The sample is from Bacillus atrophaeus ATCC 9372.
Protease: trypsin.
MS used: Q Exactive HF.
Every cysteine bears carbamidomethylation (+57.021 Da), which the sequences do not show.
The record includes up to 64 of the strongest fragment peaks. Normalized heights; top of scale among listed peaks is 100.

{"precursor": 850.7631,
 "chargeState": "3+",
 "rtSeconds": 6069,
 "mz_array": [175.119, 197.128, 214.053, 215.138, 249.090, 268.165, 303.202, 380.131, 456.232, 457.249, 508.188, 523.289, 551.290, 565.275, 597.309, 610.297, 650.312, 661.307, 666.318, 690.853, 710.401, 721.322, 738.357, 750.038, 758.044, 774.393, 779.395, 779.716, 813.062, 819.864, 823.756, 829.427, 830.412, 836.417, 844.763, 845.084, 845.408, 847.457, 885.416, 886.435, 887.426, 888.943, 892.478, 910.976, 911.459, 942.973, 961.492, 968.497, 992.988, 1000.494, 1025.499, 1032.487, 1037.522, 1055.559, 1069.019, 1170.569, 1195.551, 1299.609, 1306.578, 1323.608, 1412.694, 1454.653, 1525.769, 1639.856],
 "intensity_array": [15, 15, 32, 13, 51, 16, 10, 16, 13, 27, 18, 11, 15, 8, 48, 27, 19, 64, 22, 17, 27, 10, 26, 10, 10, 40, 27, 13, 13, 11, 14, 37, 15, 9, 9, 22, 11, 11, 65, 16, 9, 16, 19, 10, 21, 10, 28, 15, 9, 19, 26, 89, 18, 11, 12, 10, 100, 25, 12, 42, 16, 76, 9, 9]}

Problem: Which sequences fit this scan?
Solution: ITAQHDLIYDELINHIGM(ox)PNAR [confident]

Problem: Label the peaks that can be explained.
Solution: y1+ (175.119), b2-H2O+ (197.128), b2+ (215.138), b3-H2O+ (268.165), y8++ (456.232), y4+ (457.249), b5+ (551.290), y6-CH4SO+ (597.309), b11++ (650.312), y6+ (661.307), b6+ (666.318), y12++ (690.853), y7+ (774.393), b7+ (779.395), y21+++ (813.062), parent-CH4SO+++ (829.427), parent-H2O+++ (844.763), parent-NH3+++ (845.084), y15++ (886.435), b15++ (888.943), b8+ (892.478), y16-CH4SO++ (910.976), y8+ (911.459), y16++ (942.973), y9-CH4SO+ (961.492), y17-CH4SO++ (968.497), y17++ (1000.494), y9+ (1025.499), b9-H2O+ (1037.522), b9+ (1055.559), y18++ (1069.019), b10+ (1170.569), b11+ (1299.609), b12+ (1412.694), b13+ (1525.769), b14+ (1639.856)